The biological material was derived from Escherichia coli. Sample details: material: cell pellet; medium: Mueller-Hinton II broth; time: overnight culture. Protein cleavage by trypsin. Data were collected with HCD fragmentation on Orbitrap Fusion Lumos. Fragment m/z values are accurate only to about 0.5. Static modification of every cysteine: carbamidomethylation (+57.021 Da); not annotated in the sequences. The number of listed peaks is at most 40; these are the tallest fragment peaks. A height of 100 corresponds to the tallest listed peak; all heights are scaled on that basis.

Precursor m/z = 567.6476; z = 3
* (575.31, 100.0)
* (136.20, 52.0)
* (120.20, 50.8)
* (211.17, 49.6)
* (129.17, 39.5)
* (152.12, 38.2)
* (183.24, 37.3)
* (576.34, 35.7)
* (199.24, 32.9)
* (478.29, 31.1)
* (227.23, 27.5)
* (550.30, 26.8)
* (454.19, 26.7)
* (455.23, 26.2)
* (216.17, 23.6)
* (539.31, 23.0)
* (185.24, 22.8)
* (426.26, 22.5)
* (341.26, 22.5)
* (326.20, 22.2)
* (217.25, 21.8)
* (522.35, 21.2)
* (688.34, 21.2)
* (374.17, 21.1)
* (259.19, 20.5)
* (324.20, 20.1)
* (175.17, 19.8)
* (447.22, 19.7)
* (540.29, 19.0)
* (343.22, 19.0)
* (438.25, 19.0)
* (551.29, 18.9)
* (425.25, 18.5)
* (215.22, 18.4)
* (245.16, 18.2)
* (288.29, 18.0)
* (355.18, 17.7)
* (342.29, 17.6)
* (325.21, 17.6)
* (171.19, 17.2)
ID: TNPLLTPFELPPFSK
ID confidence: 0.90
Modifications: none; Monoisotopic mass: 1699.9185 Da; Error: +1.4 ppm; Intensity explained: 35%; Backbone bonds with an ion: 5 of 14; Protein's organism: Escherichia coli; Stretches of unproven order: T1-L4, T6-E9, P12-K15
Peak identities: [(120.20, "Imm-F"), (129.17, "y1-H2O"), (216.17, "b2 or y2-H2O"), (288.29, "y5++"), (426.26, "b4"), (478.29, "y4"), (522.35, "b5-NH3 or y9-H2O++"), (539.31, "b5"), (575.31, "y5"), (576.34, "y5 isotope"), (688.34, "y6")]